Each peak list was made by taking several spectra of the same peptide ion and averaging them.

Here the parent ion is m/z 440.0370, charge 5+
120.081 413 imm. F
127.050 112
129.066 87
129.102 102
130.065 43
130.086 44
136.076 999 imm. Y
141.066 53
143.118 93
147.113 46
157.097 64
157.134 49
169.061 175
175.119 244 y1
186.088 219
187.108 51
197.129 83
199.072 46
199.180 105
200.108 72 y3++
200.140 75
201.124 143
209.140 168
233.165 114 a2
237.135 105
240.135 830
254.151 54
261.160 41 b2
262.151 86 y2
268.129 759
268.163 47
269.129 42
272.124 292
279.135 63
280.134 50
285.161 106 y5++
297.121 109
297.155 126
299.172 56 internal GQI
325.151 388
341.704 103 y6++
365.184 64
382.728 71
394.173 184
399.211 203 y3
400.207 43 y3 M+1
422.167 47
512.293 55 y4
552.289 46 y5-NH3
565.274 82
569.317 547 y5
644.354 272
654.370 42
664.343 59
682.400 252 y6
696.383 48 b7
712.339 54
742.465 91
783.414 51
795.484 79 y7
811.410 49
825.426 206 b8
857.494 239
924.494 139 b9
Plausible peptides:
1) LFLGHGAEVYEGQIIGIHSR, 99%
Chemical formula: C100H154N28O28; Monoisotopic mass: 2195.1487 Da; Explained intensity: 39%; Backbone bonds with an ion: 11 of 19; Protein's organism: Escherichia coli

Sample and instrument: This one is from Escherichia coli. Method used for fragmentation: HCD.